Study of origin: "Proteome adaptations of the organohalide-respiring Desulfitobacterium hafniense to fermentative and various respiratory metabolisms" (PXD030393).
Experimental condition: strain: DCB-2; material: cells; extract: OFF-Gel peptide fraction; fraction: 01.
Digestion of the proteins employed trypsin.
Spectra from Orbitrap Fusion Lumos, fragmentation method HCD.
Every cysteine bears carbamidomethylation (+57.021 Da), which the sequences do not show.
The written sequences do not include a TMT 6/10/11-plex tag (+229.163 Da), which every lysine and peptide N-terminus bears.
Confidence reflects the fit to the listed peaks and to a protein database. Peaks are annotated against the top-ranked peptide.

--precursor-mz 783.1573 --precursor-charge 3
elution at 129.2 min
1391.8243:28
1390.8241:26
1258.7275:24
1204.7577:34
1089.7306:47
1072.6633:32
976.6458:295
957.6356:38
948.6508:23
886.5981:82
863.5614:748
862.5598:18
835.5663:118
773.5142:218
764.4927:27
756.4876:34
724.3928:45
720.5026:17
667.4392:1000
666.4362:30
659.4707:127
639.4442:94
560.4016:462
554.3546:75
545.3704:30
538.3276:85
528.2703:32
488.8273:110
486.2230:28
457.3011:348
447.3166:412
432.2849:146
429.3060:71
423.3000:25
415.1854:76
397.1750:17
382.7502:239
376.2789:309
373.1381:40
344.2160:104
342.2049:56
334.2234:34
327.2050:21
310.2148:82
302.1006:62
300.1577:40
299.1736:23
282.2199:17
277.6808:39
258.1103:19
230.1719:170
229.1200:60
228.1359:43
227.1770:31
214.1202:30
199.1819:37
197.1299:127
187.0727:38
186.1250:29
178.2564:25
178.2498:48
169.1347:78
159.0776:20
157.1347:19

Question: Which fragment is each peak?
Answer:
internal DA-CO	159.0776
internal PV-CO	169.1347
internal NV-CO	186.1250
internal DA	187.0727
internal PV	197.1299
internal IL-CO	199.1819
internal NV	214.1202
internal IL	227.1770
internal LN	228.1359
internal LD	229.1200
tag ion	230.1719
internal ADA	258.1103
internal ALN	299.1736
internal LDA	300.1577
internal DAD	302.1006
internal LPV	310.2148
internal LNV	327.2050
internal ILD	342.2049
b_1	344.2160
internal DADA	373.1381
y_1	376.2789
internal LDAD	415.1854
internal LPVI	423.3000
a_2	429.3060
y_2	447.3166
b_2	457.3011
internal PVILD	538.3276
b_3	554.3546
y_3	560.4016
a_4	639.4442
y_4	659.4707
b_4	667.4392
y_5-NH3	756.4876
b_5	764.4927
y_5	773.5142
a_6	835.5663
b_6	863.5614
y_6	886.5981
a_7	948.6508
y_7	957.6356
b_7	976.6458
y_8	1072.6633
b_8	1089.7306
b_9	1204.7577
y_10	1258.7275
b_11	1390.8241
b_11+i	1391.8243

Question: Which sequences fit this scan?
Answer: NLPLPVILDADALNVLAK 0.99

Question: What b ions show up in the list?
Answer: b1, b2, b3, b4, b5, b6, b7, b8, b9 and b11.

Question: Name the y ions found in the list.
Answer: y1, y2, y3, y4, y5, y6, y7, y8 and y10.

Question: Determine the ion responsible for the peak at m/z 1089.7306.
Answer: It is b_8 at m/z 1089.7306: the first 8 residues (NLPLPVIL), charge 1+.